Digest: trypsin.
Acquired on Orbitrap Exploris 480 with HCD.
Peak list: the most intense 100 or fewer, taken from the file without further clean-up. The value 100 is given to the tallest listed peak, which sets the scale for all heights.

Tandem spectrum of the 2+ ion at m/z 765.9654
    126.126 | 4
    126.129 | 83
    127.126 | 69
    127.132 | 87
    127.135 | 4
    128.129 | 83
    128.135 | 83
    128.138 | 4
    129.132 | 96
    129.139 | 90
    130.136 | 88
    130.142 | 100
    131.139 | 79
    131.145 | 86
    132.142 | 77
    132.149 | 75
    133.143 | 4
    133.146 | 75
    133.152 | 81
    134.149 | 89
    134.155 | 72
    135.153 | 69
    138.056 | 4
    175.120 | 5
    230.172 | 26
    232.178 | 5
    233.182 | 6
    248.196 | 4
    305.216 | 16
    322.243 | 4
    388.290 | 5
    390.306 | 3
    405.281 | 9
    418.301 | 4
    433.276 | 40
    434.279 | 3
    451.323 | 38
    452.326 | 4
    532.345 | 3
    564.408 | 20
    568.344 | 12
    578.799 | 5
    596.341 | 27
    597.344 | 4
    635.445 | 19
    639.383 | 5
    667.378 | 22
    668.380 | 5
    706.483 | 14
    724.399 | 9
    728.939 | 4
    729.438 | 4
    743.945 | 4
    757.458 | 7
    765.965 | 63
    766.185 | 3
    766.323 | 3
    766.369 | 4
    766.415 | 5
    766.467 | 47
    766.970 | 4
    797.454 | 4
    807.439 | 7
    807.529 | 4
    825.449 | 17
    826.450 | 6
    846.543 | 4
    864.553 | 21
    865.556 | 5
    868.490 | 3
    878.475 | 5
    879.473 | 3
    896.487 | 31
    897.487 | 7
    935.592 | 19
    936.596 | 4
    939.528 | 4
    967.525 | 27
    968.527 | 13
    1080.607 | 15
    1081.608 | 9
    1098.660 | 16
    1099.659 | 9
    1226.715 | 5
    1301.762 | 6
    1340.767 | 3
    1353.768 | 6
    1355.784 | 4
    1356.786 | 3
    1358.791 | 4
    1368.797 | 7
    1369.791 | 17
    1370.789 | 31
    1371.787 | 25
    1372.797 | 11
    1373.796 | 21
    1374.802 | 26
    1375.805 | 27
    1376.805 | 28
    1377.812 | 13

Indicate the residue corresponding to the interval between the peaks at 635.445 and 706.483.
Peak-to-peak difference 71.038; matches alanine (A), residue mass 71.037.

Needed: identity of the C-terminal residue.
Lysine (K)

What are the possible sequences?
[TMTpro]-QYAGTAALK[TMTpro] - firm, 99%

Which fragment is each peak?
reporter	130.142
reporter	129.132
reporter	129.139
reporter	134.149
reporter	130.136
reporter	127.132
reporter	131.145
reporter	128.135
reporter	126.129
reporter	128.129
reporter	133.152
reporter	131.139
reporter	132.142
reporter	132.149
reporter	133.146
reporter	134.155
reporter	135.153
reporter	127.126
precursor 2+	765.965
b1	433.276
y1	451.323
b6	896.487
b7	967.525
b2	596.341
b3	667.378
y6	864.553
y2	564.408
y7	935.592
y3	635.445
b5	825.449
tag ion	305.216
y8	1098.660
b8	1080.607
y4	706.483
b7 13C	968.527
a2	568.344
b8 13C	1081.608
b4	724.399
y8 13C	1099.659
a1	405.281
b6 13C	897.487
b5-H2O	807.439
precursor-NH3 2+	757.458
b5 13C	826.450
a3	639.383
b6-H2O	878.475
b3 13C	668.380
y6 13C	865.556
y5	807.529
a5	797.454
reporter	128.138
a7	939.528
reporter	127.135
y1 13C	452.326
y7 13C	936.596
b2 13C	597.344
reporter	133.143
reporter	126.126
y6-H2O	846.543
b1 13C	434.279
b6-H2O 13C	879.473
a6	868.490

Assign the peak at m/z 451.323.
That peak, m/z 451.323, is y1: the last residue (K), charge 1+.

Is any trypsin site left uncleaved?
Zero.

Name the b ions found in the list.
b1, b2, b3, b4, b5, b6, b7 and b8.